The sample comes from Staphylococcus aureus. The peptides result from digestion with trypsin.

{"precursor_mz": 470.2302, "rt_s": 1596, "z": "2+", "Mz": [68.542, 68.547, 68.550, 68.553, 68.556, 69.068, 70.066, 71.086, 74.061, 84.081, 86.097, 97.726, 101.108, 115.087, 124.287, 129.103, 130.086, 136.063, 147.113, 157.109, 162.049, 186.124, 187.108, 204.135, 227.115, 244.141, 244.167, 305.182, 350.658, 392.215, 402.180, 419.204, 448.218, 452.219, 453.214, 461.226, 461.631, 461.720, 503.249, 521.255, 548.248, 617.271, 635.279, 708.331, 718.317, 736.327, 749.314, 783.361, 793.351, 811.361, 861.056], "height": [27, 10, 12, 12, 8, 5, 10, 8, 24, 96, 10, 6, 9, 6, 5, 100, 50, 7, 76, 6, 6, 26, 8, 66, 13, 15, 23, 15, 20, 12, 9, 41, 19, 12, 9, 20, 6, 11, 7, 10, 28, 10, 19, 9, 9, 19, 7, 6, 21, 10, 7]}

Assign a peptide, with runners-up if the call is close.
- RFDESTGK	near certain, 99%

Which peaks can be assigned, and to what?
- y1, 147.11
- y2, 204.14
- y3, 305.18
- y4, 392.22
- y5, 521.26
- y7, 783.36
- b3, 419.20
- b4, 548.25
- b5, 635.28
- b6, 736.33
- b7, 793.35
- y1-18, 129.10
- y1-17, 130.09
- y2-18, 186.12
- y2-17, 187.11
- y5-18, 503.25
- b3-17, 402.18
- b5-18, 617.27
- b6-18, 718.32
- a6, 708.33
- p-18(2+), 461.23
- p-17(2+), 461.72
- Imm-T, 74.06
- Imm-K-17, 84.08
- Imm-K, 101.11

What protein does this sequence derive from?
Aspartyl/glutamyl-tRNA(Asn/Gln) amidotransferase subunit B (gatB, Q9RF06), residues 247 to 254.

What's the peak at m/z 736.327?
Assignment for m/z 736.327: b6, i.e. the first 6 residues (RFDEST), charge 1+.

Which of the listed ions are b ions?
b3, b4, b5, b6 and b7.